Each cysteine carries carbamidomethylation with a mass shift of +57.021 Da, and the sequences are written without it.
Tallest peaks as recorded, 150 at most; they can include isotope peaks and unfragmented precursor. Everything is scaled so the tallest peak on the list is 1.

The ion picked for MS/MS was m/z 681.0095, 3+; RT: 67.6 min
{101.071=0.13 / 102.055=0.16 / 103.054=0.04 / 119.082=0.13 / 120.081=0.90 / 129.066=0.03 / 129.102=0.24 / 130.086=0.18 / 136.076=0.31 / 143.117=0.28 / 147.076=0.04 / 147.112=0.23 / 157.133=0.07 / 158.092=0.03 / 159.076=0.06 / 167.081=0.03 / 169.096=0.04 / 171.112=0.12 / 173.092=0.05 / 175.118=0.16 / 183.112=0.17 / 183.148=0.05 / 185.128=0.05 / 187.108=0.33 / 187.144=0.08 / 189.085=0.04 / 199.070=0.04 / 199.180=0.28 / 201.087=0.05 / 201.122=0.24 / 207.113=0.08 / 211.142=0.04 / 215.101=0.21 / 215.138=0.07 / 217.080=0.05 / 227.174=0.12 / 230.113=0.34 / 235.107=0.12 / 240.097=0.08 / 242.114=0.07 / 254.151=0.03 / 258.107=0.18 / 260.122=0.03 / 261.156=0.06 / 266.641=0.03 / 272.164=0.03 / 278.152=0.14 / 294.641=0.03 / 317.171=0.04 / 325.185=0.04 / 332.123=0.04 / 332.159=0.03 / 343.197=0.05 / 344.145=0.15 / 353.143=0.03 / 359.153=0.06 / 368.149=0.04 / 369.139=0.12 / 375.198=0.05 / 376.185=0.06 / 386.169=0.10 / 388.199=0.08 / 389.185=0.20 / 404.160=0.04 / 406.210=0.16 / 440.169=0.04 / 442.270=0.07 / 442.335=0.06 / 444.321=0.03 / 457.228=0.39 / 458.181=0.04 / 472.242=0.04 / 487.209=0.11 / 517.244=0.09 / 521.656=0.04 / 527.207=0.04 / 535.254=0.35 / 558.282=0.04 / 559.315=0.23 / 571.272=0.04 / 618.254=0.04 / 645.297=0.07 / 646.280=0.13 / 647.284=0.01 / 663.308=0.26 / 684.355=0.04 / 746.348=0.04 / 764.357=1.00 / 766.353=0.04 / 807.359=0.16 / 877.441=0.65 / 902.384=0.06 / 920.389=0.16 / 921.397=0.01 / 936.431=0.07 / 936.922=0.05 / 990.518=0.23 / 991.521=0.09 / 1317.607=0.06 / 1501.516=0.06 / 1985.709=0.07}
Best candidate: LDFSSETGTLLITQEQMK
Confidence: almost certain
PTMs: none
Formula: C88H145N21O32S
Precursor mass error: -0.9 ppm
Bonds covered: 9 of 17
Protein: Uncharacterized protein (HMPREF9195_00511, A0AA87TFP7)
Protein positions: 188-205
Residues whose order the peaks leave open: L1-F3, S4-L10
Peak labels: 147.112 -> y1+; 278.152 -> y2+; 406.210 -> y3+; 535.254 -> y4+; 663.308 -> y5+; 332.159 -> y5++; 764.357 -> y6+; 877.441 -> y7+; 990.518 -> y8+; 376.185 -> b3+; 129.102 -> y1-H2O+; 130.086 -> y1-NH3+; 388.199 -> y3-H2O+; 389.185 -> y3-NH3+; 517.244 -> y4-H2O+; 645.297 -> y5-H2O+; 646.280 -> y5-NH3+; 746.348 -> y6-H2O+; 920.389 -> b9-H2O+; 201.122 -> a2+; 159.076 -> internal TG; 187.144 -> internal TL-CO; 189.085 -> internal SE-CO; 199.070 -> internal SE-H2O; 199.180 -> internal LL-CO; 207.113 -> internal FS-CO; 215.138 -> internal TL; 217.080 -> internal SE; 227.174 -> internal LL; 230.113 -> internal TQ; 235.107 -> internal FS; 240.097 -> internal QE-H2O; 242.114 -> internal TGT-H2O; 258.107 -> internal QE; 260.122 -> internal TGT; 325.185 -> internal ITQ-H2O; 343.197 -> internal ITQ; 359.153 -> internal TQE; 472.242 -> internal ITQE; 487.209 -> internal TQEQ; 101.071 -> immonium Q; 102.055 -> immonium E; 120.081 -> immonium F; 647.284 -> y5-NH3+ isotope; 921.397 -> b9-H2O+ isotope; 991.521 -> y8+ isotope

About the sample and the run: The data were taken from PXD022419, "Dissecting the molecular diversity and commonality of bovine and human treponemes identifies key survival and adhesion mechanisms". Recorded for this sample: material: cell pellet. Digestion protease: trypsin. Mass spectrometer used: Q Exactive.